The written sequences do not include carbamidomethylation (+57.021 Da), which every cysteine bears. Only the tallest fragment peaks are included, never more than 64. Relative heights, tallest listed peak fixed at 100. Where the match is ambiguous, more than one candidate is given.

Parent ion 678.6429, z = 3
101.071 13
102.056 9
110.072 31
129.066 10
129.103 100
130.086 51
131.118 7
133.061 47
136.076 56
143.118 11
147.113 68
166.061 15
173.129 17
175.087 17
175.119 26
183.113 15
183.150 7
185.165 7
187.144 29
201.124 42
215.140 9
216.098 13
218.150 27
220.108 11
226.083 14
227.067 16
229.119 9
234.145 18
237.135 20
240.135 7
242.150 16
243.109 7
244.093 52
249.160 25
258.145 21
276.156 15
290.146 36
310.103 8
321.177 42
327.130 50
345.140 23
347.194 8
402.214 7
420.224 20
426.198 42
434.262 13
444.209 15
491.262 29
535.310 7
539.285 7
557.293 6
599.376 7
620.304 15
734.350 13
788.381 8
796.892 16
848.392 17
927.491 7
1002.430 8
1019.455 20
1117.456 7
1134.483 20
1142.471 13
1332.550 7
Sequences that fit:
1) DQTVIQNTDGNNNEAW(+15.99)AK (prob. 75%)
Neutral mass: 2032.907 Da
Annotation:
Imm-Q 101.07
Imm-E 102.06
y1-H2O 129.10
y1-NH3 130.09
y1 147.11
y2-NH3 201.12
a2 216.10
y2 218.15
b2-H2O 226.08
b2-NH3 227.07
int(IQ) 242.15
int(QN) 243.11
b2 244.09
b3-H2O 327.13
b3 345.14
y3-H2O 402.21
y3 420.22
b4-H2O 426.20
b4 444.21
y4 491.26
b5-H2O 539.29
b5 557.29
y5 620.30
y6 734.35
y7 848.39
y9-NH3 1002.43
y9 1019.46
y10-NH3 1117.46
y10 1134.48
y12-NH3 1332.55

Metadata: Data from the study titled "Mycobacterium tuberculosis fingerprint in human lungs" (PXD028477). The study's record names Homo sapiens and Mycobacterium tuberculosis H37Rv. Conditions of this sample: material: exhaled breath condensate; extract: total protein, trypsin digest. Protease used: trypsin. Analysis was carried out on Q Exactive HF-X.